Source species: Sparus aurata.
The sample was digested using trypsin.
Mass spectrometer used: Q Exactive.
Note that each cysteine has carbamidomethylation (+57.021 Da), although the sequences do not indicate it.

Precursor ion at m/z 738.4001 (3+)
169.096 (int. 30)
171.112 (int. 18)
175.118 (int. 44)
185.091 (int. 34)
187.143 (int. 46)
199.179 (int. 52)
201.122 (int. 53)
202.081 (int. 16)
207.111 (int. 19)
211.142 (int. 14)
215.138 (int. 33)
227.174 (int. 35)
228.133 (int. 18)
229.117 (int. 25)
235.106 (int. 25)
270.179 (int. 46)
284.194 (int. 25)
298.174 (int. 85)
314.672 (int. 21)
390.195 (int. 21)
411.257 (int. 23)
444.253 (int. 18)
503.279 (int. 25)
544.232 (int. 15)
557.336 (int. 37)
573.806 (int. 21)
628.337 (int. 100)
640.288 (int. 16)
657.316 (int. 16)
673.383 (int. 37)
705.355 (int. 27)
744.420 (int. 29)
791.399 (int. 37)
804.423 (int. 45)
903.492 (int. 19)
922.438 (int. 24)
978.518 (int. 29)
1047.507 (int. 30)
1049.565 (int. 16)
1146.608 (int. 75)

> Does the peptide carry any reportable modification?
Yes, as follows: acetylation on the N-terminus.

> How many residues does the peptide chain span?
21 amino acid residues.

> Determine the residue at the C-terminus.
K (lysine).

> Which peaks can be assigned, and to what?
m/z 185.09: b2
m/z 270.18: a3
m/z 284.19: internal GIL
m/z 298.17: b3
m/z 390.20: y3
m/z 411.26: b4
m/z 503.28: y4
m/z 573.81: y11²⁺
m/z 673.38: y6
m/z 744.42: y7
m/z 978.52: y9
m/z 1146.61: y11

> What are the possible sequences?
  (+42.01)-AAIINSNLDIPASFAGILNEK - 0.99

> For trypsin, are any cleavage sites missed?
There are none.